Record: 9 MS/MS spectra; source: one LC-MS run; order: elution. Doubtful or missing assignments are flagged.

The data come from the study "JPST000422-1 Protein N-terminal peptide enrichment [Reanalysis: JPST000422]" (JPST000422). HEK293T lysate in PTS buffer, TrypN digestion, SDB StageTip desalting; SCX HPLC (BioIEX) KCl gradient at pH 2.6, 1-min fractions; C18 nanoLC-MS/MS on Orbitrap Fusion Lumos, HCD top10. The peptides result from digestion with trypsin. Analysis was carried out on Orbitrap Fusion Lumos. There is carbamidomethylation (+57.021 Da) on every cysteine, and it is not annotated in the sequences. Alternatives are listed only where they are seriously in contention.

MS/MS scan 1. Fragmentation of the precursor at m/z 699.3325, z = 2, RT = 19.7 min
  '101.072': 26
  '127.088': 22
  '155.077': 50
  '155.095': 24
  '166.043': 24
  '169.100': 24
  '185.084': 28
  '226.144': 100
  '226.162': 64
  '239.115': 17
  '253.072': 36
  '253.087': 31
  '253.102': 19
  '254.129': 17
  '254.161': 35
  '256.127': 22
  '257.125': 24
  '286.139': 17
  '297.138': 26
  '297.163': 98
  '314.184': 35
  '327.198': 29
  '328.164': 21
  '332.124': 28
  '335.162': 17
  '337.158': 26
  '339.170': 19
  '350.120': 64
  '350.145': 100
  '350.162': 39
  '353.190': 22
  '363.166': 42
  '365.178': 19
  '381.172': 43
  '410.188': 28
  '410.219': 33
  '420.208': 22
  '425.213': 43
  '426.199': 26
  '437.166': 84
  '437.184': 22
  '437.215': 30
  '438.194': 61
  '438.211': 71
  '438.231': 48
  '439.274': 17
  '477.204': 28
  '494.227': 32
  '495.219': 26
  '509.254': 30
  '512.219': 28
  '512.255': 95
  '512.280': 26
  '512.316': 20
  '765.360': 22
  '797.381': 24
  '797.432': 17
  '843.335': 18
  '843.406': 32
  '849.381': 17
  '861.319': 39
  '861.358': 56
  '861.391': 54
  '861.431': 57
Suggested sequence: [Gln->pyro-Glu]-QATPGVPAQQSPSM[Oxidation]
Estimated probability: 90%
Intensity explained: 30%
Marked peaks: imm(Q) 101.072, a2 155.077, b2-NH3 166.043, y2 253.087, a3 256.127, y3-CH4SO 286.139, internal AQQ 328.164, y3-H2O 332.124, y3 350.145, b4-H2O 363.166, b4 381.172, internal PAQQ 425.213, y4 437.166, b5 438.194, y8-CH4SO 797.381, y8-H2O 843.335, y8 861.391

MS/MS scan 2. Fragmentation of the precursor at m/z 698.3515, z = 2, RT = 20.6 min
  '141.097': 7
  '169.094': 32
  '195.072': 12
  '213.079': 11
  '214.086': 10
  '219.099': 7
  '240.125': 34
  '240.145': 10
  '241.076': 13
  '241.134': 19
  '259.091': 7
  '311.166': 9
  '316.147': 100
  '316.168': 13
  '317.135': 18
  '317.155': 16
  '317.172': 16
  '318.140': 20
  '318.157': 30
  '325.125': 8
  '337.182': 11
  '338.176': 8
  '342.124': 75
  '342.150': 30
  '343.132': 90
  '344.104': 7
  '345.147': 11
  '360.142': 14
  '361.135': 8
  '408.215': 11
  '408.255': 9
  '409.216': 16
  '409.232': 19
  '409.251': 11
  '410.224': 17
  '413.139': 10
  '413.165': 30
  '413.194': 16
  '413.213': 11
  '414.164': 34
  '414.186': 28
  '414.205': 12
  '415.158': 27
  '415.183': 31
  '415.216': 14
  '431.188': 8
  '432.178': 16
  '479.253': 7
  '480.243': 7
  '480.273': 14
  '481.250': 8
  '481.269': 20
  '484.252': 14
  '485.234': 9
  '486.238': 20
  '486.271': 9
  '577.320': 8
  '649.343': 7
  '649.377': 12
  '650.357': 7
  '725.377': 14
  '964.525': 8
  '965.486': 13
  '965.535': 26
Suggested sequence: no peptide assigned

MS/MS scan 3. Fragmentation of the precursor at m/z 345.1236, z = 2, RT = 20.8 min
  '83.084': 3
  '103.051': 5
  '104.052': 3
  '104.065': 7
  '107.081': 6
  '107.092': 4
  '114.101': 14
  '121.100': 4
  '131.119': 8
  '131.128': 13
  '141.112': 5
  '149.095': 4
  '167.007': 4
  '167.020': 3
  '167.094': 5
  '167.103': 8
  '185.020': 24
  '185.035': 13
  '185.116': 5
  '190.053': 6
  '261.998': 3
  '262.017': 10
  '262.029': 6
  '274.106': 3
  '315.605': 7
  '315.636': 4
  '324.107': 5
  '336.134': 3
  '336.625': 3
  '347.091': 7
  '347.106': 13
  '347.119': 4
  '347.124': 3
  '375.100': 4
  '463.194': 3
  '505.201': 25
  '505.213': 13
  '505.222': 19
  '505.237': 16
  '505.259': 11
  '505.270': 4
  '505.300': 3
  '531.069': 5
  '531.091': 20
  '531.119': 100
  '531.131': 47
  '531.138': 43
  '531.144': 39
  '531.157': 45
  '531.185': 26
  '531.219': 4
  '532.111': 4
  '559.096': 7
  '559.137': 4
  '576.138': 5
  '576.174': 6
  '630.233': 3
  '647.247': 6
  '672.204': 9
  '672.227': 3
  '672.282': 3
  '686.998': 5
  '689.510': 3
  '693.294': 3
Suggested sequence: none found

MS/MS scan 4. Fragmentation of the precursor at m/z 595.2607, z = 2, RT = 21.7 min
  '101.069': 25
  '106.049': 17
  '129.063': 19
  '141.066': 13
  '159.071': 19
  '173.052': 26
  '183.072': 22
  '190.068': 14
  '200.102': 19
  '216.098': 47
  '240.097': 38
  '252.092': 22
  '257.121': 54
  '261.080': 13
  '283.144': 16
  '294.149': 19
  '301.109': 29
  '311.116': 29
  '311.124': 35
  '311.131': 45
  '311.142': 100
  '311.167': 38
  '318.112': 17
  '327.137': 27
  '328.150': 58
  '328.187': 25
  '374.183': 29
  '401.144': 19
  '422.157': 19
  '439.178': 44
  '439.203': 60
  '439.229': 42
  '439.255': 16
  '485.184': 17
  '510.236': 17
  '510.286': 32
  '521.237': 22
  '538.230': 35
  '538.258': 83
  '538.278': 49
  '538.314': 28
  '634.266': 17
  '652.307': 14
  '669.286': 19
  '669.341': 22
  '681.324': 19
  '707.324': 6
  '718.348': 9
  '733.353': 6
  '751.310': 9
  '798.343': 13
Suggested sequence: [Gln->pyro-Glu]-QAQQVMEGTGAS
Estimated probability: 99%
Intensity explained: 31%
Marked peaks: imm(Q) 101.069, y1 106.049, y2-H2O 159.071, b2 183.072, y3-H2O 216.098, a3 283.144, b3 311.131, internal MEG 318.112, b4-NH3 422.157, b4 439.203, y6 521.237, b5 538.258, y7-H2O 634.266, b6 669.286, y8 751.310, b7 798.343

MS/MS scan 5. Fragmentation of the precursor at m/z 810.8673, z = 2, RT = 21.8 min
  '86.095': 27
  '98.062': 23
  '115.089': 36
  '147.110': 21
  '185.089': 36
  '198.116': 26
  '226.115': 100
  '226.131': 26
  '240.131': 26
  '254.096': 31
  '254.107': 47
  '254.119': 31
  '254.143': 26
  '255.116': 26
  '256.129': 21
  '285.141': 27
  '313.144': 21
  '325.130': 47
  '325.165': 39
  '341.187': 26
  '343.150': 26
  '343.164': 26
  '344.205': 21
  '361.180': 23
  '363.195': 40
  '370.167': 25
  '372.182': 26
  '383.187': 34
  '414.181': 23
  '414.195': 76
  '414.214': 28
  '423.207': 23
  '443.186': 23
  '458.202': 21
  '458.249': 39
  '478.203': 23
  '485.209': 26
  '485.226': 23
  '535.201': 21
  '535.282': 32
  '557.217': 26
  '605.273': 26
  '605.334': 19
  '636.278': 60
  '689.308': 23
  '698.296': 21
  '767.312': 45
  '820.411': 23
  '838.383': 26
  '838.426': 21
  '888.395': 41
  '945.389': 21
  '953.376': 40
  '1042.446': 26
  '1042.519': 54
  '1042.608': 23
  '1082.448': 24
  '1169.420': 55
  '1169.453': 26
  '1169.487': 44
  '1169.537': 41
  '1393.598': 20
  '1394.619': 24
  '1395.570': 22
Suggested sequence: [Acetyl]-ALPQSEDAMTGDTDK
Estimated probability: 99%
Intensity explained: 18%
Marked peaks: imm(L/I) 86.095, y1 147.110, y3 363.195, y4 478.203, y6 636.278, y7 767.312, y8 838.383, y9 953.376, y10 1082.448, y11 1169.453, y13 1394.619

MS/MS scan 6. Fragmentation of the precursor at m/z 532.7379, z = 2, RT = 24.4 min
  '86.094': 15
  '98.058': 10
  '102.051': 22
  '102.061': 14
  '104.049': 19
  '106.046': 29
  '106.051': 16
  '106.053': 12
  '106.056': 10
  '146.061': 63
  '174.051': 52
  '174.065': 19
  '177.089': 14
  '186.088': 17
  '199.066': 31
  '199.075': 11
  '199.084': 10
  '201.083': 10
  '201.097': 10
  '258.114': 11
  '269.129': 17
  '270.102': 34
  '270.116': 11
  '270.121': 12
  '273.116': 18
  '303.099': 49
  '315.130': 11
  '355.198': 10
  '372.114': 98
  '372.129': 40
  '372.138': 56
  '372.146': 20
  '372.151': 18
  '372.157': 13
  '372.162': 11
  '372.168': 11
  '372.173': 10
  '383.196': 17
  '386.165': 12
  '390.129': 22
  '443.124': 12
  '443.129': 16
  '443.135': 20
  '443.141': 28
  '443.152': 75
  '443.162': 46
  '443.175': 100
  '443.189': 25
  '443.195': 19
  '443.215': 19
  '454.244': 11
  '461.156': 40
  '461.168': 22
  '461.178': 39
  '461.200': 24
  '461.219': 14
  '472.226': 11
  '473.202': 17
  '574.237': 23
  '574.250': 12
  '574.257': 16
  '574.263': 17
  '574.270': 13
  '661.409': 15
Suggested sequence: no reliable match

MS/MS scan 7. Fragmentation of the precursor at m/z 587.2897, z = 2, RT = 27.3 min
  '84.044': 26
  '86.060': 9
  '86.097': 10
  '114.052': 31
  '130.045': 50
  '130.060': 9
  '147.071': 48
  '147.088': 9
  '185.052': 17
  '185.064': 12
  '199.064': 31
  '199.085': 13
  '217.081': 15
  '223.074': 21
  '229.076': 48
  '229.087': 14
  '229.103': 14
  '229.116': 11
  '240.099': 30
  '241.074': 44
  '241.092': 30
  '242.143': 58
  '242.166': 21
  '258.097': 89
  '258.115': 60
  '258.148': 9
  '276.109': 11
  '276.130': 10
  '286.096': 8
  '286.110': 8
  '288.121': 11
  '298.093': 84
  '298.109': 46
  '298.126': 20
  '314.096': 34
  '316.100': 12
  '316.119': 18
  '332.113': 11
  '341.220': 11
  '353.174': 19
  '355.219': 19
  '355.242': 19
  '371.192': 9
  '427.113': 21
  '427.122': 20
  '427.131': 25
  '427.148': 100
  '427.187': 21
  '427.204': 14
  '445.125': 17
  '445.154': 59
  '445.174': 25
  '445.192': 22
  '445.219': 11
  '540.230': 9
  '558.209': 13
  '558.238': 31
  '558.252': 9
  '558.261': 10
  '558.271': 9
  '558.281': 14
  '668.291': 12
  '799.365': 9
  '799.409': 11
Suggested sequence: EGEELKPEDK
Estimated probability: 90%
Intensity explained: 20%
Marked peaks: imm(E-H2O) 84.044, imm(L/I) 86.097, a3 288.121, b3-H2O 298.109, b3 316.119, b4-H2O 427.148, b4 445.154, b5-H2O 540.230, b5 558.238

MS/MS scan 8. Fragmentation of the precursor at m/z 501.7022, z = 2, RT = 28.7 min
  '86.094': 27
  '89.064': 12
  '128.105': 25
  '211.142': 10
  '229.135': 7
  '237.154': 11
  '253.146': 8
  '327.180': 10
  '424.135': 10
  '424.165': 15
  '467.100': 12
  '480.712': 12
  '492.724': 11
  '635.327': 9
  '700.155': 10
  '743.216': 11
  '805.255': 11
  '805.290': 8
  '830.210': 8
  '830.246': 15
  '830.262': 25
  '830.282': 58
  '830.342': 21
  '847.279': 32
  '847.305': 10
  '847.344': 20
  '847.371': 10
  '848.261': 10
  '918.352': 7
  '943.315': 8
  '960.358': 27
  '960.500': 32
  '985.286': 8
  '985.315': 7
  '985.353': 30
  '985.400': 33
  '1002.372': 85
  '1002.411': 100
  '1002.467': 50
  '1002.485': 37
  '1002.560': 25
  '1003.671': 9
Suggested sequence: no reliable match

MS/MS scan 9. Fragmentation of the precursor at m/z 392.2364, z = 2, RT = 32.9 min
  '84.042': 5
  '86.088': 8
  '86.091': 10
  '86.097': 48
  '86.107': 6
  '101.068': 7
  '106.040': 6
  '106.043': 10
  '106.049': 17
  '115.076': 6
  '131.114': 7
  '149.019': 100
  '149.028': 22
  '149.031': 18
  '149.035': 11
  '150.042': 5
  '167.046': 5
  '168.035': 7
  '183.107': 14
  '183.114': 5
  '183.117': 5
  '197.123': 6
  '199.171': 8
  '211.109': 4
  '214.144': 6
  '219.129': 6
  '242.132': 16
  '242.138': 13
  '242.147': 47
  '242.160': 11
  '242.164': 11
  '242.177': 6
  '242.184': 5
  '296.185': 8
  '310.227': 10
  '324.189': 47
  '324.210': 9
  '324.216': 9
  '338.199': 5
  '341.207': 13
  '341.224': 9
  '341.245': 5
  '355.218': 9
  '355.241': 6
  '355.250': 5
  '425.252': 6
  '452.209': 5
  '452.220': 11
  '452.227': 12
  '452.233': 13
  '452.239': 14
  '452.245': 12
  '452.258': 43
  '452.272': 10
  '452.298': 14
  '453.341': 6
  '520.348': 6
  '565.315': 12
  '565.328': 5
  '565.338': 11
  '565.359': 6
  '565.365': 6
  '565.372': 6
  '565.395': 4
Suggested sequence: [Gln->pyro-Glu]-QVLQLLS
Estimated probability: 50%
Competing matches: [Gln->pyro-Glu]-QVLQLIS (prob. 50%)
Mass alone cannot separate the I and L versions.
Marked peaks, taking the likeliest candidate: a1 84.042, imm(L/I) 86.097, imm(Q) 101.068, y1 106.049, a2 183.114, b2 211.109, y2 219.129, a3 296.185, b3 324.189, b4 452.245, b5 565.338